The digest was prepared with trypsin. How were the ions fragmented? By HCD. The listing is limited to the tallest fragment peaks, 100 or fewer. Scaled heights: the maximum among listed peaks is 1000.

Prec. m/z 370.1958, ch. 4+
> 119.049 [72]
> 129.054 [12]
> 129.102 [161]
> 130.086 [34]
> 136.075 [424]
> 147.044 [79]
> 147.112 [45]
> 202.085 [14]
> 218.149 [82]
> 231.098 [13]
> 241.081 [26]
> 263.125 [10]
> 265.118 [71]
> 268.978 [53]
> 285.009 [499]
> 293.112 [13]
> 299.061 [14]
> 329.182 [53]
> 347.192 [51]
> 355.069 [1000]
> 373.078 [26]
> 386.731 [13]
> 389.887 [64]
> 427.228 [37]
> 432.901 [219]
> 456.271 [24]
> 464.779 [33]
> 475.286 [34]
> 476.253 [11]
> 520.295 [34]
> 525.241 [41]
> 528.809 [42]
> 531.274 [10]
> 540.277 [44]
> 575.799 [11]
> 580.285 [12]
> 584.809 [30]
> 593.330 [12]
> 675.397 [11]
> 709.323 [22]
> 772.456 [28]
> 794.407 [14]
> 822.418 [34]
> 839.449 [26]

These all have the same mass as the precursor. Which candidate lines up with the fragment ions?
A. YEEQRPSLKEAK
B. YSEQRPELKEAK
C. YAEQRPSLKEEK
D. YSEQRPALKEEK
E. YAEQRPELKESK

Answer A: YEEQRPSLKEAK.

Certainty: 0.99
Fragment matches:
129.102 → y1-H2O
130.086 → y1-NH3
136.075 → Y immonium
147.112 → y1
218.149 → y2
265.118 → a2
293.112 → b2
329.182 → y3-H2O
347.192 → y3
386.731 → y7++
456.271 → y8-NH3++
464.779 → y8++
475.286 → y4
520.295 → y9-NH3++
528.809 → y9++
593.330 → y10++
675.397 → y6
772.456 → y7